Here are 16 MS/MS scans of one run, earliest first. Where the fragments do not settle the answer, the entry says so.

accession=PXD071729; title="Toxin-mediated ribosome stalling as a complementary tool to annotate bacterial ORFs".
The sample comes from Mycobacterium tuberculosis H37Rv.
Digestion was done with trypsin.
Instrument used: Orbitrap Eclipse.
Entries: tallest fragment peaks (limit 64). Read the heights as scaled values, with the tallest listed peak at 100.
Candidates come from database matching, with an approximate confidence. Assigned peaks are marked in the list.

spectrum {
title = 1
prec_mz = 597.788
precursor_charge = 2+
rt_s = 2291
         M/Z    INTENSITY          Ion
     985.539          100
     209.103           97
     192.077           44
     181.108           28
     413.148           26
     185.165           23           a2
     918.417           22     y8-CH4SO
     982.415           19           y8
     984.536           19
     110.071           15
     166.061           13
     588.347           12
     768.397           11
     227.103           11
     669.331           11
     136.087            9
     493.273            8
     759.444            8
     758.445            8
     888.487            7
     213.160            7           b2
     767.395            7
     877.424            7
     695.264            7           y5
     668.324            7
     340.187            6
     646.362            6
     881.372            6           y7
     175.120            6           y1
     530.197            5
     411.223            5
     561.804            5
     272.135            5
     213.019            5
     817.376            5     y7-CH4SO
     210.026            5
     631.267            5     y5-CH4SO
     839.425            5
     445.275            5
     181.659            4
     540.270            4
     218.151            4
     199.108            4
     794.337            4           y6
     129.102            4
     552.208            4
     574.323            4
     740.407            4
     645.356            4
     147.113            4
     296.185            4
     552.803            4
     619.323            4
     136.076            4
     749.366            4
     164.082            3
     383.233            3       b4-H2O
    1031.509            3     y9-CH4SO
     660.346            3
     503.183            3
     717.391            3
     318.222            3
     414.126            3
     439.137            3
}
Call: VITSVDEEM[Oxidation]R
Confidence: moderate

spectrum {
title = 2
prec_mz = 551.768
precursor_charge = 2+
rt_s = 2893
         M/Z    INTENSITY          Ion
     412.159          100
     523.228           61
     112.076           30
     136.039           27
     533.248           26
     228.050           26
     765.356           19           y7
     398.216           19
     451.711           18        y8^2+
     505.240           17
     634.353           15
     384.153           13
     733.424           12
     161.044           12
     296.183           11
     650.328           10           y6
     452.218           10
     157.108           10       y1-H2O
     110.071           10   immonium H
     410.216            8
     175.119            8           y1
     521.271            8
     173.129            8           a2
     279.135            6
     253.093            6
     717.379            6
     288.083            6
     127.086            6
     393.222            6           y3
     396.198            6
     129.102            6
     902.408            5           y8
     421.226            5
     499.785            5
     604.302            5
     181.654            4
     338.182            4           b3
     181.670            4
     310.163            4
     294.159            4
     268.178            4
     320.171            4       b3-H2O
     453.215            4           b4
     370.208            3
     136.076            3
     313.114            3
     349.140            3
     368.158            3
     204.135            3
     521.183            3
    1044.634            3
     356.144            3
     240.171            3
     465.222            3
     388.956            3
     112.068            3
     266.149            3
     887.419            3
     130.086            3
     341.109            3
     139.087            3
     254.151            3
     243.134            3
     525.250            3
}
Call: SLHDAADAFR
Confidence: moderate

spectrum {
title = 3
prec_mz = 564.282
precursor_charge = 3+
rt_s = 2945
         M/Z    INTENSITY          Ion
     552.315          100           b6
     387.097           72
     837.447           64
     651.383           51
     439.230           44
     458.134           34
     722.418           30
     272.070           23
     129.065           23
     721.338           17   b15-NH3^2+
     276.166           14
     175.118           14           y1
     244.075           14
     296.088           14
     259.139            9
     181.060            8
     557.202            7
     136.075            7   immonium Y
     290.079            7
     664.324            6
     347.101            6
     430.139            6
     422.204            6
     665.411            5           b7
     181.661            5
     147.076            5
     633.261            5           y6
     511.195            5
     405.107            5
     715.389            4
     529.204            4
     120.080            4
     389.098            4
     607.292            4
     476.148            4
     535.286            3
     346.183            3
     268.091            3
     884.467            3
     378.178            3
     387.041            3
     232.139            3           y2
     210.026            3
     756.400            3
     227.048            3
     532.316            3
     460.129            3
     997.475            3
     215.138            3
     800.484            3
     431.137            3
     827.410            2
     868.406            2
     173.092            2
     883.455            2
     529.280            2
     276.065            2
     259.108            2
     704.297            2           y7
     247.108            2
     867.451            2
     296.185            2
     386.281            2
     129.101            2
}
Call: ALRPGGLYGTAGDNDGR with an M+1 precursor
Confidence: weak

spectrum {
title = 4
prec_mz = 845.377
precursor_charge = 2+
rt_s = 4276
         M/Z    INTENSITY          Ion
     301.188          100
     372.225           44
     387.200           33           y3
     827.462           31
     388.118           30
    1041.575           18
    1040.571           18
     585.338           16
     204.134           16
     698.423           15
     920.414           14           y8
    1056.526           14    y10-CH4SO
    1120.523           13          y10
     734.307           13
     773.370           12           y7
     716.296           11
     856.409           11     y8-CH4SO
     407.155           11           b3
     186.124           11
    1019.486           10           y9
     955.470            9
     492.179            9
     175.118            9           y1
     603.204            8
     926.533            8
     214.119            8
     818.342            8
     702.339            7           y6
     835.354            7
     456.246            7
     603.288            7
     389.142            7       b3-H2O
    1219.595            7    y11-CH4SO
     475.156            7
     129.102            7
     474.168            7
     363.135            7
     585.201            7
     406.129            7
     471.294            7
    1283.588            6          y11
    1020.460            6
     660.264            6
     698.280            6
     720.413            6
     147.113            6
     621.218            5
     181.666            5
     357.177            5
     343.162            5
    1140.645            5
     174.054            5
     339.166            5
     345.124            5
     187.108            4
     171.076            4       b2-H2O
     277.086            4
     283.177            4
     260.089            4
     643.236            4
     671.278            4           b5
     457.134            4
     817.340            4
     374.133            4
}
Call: STW[Dioxidation]YTVM[Oxidation]AVTDPDR
Confidence: strong
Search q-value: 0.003
Protein match: Probable acyl-CoA dehydrogenase FadE25 (fadE25, P9WQG1)

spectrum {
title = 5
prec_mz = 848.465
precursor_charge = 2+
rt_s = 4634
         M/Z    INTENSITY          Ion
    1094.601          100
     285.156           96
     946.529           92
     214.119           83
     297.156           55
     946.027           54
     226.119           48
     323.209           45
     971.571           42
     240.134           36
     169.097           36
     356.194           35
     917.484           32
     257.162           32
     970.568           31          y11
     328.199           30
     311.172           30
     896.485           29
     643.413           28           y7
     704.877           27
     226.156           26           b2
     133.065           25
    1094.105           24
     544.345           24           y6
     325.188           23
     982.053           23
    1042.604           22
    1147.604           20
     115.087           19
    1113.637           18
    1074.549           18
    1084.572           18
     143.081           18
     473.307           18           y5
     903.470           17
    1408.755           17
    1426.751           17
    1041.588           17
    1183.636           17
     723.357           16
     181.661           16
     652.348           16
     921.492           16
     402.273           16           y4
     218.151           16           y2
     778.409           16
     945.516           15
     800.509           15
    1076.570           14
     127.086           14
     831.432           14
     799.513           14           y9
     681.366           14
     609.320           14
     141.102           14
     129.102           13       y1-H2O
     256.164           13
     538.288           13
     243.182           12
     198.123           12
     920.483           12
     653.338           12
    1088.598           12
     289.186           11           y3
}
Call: KPADTAAAGNGVVAALAAK
Confidence: strong
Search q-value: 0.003
Protein match: Multifunctional 2-oxoglutarate metabolism enzyme (kgd, P9WIS5)

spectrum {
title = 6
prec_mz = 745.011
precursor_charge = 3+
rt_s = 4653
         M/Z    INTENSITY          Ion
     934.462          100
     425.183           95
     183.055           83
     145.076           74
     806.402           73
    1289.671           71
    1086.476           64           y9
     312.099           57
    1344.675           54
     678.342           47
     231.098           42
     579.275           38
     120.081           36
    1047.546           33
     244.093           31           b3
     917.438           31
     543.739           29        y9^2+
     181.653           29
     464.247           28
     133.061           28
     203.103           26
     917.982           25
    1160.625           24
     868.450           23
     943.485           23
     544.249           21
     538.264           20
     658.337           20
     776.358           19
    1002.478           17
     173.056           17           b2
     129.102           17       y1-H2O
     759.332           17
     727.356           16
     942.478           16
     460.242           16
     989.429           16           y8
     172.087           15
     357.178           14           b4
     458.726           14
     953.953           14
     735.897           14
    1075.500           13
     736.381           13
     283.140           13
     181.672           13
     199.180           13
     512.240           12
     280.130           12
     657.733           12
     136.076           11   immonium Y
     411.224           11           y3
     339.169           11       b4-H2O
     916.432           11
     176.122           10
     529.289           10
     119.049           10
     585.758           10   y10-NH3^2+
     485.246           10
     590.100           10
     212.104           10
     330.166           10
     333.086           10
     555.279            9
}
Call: DGALVNLM[Oxidation]NTTPDGDYQTYK with an M+1 precursor
Confidence: strong
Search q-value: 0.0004
Protein match: Pyruvate dehydrogenase E1 component (aceE, P9WIS9)

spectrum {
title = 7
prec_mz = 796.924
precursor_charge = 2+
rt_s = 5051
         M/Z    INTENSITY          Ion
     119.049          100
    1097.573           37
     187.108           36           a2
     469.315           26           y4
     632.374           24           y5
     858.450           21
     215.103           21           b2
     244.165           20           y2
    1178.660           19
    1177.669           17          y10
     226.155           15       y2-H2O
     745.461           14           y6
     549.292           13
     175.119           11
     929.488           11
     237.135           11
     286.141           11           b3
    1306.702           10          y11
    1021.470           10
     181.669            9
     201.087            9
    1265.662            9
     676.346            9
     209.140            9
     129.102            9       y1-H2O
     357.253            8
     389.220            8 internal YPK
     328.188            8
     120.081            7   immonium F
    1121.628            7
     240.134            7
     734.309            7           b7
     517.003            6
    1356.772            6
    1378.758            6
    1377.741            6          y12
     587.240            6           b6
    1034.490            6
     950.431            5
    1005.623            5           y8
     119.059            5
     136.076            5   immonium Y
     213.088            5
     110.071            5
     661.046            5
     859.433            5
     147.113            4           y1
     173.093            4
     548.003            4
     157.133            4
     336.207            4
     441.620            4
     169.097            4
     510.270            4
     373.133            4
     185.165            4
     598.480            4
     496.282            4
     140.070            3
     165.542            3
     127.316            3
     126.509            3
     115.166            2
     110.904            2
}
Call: DVAEGDFLIYPKPK with an M+1 precursor
Confidence: strong

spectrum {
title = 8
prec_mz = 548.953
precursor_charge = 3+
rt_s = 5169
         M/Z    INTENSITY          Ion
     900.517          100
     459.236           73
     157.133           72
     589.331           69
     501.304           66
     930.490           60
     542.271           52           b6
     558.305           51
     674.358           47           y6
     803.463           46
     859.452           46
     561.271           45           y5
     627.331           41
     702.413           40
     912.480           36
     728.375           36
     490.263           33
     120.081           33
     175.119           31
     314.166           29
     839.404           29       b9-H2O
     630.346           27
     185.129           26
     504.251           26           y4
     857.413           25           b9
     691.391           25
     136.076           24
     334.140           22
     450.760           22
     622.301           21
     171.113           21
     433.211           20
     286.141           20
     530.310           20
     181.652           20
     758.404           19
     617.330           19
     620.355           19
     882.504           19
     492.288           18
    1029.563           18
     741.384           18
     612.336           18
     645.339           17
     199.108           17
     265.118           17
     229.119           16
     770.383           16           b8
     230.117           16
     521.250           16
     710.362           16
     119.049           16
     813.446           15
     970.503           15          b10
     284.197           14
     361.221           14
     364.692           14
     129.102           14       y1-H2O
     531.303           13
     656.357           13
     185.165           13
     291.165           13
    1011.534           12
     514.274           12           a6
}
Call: RADGAAIDSLLGPEMK with an M+1 precursor
Confidence: strong
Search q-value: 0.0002
Protein match: Carbamoyl phosphate synthase large chain (carB, P9WPK3)

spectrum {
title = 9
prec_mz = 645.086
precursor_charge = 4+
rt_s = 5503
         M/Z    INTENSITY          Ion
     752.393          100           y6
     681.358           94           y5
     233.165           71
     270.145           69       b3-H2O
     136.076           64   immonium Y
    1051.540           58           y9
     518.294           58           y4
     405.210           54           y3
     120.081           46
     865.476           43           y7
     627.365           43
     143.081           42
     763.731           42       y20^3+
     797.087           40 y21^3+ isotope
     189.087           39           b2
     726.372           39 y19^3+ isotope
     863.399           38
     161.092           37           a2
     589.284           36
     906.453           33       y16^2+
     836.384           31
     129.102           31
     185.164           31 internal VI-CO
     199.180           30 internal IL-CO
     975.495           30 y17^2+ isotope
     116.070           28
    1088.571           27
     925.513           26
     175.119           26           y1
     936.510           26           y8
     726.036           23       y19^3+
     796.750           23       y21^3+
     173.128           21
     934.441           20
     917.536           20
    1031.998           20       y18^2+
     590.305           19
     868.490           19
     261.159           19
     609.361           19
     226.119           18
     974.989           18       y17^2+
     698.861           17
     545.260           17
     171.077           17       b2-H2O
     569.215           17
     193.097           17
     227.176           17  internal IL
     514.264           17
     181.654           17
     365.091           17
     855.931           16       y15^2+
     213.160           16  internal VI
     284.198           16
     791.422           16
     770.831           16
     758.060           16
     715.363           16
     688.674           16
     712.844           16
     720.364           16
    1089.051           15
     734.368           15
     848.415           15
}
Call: STVILNHTDSITDKDALAYLTER with an M+1 precursor
Confidence: very strong
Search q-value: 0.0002
Protein match: Probable conserved membrane protein (Rv3888c, O05456)

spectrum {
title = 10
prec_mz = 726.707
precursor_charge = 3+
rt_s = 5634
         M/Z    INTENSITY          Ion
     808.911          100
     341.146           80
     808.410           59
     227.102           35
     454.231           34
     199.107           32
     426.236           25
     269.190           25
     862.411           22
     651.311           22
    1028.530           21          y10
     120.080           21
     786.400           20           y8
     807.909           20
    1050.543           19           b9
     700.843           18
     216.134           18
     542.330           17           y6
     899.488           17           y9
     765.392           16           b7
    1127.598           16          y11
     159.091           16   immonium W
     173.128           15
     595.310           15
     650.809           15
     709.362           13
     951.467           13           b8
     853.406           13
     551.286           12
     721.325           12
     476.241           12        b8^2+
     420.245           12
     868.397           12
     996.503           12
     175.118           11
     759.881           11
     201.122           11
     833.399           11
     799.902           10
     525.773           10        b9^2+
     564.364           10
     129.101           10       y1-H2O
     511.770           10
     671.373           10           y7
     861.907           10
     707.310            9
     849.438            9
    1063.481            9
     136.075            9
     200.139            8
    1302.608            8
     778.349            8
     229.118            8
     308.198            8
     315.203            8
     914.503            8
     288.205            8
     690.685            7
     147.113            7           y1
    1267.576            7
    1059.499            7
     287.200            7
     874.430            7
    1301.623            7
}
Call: DGKDHVIWVVELDEPAAGVK with an M+1 precursor
Confidence: strong
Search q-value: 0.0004
Protein match: Uncharacterized protein (Rv2016, O53462)

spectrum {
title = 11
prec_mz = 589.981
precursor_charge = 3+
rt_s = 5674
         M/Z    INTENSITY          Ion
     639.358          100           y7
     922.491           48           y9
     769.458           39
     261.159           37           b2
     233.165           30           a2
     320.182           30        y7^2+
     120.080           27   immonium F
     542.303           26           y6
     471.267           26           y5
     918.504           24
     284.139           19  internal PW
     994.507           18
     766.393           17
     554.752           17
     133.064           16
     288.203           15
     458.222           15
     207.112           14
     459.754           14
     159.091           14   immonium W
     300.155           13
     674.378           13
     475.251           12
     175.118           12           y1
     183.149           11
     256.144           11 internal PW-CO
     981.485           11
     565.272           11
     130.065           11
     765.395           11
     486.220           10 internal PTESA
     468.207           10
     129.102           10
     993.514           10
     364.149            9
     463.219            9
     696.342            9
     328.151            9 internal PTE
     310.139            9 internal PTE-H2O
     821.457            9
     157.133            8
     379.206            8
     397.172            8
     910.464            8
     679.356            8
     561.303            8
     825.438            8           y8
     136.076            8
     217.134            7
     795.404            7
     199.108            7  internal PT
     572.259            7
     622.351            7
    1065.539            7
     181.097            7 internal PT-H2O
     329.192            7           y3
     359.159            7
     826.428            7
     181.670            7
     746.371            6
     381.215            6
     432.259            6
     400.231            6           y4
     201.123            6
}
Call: LFVPTESAPWPAAAGPR with an M+1 precursor
Confidence: very strong
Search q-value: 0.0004
Protein match: Phenolphthiocerol/phthiocerol polyketide synthase subunit D (ppsD, P9WQE3)

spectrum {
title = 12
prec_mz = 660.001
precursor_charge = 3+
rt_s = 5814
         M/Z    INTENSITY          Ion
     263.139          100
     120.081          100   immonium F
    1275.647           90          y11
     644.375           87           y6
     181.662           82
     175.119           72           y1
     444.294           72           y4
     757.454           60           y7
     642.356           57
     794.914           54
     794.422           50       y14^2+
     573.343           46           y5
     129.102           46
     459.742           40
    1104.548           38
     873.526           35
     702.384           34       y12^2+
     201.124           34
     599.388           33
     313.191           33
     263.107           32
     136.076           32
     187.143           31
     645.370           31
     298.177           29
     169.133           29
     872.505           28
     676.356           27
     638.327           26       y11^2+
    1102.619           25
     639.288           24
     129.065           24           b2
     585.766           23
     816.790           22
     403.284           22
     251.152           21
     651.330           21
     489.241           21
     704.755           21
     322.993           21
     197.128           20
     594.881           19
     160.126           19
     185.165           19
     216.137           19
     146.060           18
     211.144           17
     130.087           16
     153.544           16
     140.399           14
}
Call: AGFDPSKPC[Carbamidomethyl]AW[Trp->Kynurenin]LAEGLVR
Confidence: strong
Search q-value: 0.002
Protein match: Putative S-adenosyl-L-methionine-dependent methyltransferase Rv3767c (Rv3767c, P9WFH5)

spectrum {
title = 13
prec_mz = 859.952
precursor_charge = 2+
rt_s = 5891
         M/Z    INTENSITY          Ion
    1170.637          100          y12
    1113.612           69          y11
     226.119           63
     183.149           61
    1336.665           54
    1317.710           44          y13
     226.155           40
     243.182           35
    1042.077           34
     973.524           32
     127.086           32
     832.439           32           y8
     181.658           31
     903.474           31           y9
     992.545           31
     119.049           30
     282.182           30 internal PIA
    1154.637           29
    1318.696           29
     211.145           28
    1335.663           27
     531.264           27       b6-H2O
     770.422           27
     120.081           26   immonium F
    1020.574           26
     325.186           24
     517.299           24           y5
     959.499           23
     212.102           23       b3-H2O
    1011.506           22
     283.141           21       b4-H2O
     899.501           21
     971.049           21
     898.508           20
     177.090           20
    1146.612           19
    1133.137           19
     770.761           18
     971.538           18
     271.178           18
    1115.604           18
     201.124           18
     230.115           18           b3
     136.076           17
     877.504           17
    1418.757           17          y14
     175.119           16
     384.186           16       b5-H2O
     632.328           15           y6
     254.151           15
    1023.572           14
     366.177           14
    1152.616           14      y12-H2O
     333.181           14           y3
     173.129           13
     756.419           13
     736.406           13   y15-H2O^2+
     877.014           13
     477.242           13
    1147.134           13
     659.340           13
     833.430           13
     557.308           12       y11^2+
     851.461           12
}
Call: AGTATFGPIASLDLAGEK
Confidence: very strong
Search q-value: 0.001
Protein match: Probable short-chain type dehydrogenase/reductase (Rv2509, I6Y9I3)

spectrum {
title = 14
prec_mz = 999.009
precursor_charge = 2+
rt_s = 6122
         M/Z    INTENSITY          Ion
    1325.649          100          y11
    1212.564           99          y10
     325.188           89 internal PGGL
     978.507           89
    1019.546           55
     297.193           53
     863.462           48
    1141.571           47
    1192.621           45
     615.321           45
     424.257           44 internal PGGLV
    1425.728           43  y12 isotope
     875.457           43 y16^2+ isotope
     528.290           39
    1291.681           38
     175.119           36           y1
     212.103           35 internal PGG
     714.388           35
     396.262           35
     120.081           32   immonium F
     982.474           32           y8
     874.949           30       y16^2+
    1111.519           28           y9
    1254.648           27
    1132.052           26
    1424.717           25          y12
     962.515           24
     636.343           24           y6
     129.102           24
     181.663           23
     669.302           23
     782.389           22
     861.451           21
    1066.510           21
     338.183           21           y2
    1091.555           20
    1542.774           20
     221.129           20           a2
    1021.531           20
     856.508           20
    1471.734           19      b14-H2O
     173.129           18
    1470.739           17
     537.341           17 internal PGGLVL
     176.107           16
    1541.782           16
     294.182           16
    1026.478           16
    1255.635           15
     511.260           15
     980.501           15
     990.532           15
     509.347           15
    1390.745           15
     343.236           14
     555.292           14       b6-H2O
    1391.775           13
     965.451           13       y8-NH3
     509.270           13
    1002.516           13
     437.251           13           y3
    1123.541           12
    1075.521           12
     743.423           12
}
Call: FTPGGLVLTEW[Dioxidation]QGAAVYR
Confidence: strong
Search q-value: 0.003
Protein match: Conserved protein (Rv0831c, O53842)

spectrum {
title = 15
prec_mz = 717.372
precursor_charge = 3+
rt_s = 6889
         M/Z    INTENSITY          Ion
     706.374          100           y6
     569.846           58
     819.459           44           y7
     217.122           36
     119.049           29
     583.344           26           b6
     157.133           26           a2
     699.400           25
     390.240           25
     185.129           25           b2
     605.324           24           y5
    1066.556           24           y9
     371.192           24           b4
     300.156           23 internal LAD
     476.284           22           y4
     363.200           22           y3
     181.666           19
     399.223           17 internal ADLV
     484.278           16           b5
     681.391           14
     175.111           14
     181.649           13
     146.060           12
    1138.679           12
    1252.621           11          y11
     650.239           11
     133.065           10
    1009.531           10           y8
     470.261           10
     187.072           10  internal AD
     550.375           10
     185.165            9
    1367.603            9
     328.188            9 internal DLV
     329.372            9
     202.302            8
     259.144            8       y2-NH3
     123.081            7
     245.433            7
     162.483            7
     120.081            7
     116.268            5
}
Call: ALADLVVTDGEGW[Trp->Kynurenin]LTELSTR
Confidence: strong
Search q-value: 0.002
Protein match: Probable helicase HelZ (helZ, I6YCF3)

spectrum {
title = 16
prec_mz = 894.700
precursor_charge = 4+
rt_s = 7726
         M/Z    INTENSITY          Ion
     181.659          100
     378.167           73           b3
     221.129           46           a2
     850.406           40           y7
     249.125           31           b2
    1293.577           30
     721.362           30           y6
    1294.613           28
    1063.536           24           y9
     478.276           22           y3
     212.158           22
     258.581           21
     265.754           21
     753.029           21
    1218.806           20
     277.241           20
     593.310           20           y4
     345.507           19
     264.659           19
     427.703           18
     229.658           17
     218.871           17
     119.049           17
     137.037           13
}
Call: TFEIPEDGVANIVDVATGEVLLTENVEAGDIW[Trp->Kynurenin]R
Confidence: weak